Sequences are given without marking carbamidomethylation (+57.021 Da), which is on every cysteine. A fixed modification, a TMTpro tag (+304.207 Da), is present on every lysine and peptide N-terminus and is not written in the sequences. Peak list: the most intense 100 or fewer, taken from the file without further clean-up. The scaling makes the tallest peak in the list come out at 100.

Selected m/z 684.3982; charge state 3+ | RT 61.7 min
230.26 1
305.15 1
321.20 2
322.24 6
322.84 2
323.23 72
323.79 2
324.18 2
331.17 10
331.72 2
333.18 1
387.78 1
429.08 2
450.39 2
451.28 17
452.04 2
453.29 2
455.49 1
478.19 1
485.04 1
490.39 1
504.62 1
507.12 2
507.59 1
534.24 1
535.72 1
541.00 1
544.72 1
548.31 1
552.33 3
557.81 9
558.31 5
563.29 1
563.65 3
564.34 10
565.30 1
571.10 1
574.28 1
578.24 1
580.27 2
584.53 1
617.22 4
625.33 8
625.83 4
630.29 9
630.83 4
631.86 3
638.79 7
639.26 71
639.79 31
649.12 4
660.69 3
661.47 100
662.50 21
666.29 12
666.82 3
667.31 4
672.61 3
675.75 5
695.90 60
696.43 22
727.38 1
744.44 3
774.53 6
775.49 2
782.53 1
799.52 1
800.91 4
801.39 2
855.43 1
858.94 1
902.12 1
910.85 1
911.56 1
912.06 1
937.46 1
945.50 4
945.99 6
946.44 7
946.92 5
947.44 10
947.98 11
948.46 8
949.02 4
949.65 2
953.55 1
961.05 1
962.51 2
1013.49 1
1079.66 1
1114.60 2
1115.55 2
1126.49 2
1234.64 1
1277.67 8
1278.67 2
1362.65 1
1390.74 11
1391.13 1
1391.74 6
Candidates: {"RSYGGTSTYIPLK": "very high, 99%"}
Monoisotopic mass: 2050.1708 Da
Mass error: +0.9 ppm
Matched intensity: 51%
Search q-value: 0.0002
Source protein: Protein translocase subunit SecY (secY, A0ABY3WGJ3)
Observed mass: 2050.173 Da
Order not fixed by the main ion series: R1-T6, S7-T8
Fragment annotation: 331.17 = y3++, 451.28 = y1, 557.81 = b8++, 563.65 = y7++, 564.34 = y2, 565.30 = y2 isotope, 630.29 = b9-H2O++, 639.26 = b9++, 661.47 = y3, 662.50 = y3 isotope, 695.90 = b10++, 744.44 = b11++, 774.53 = y4, 775.49 = y4 isotope, 800.91 = b12++, 1114.60 = b8, 1115.55 = b8 isotope, 1277.67 = b9, 1278.67 = b9 isotope, 1390.74 = b10

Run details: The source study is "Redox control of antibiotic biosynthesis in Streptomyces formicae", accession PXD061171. The specimen is from Streptomyces formicae. Digestion enzyme: trypsin. These are CID spectra acquired on Orbitrap Eclipse. The fragment scans are low resolution (about ±0.5 m/z).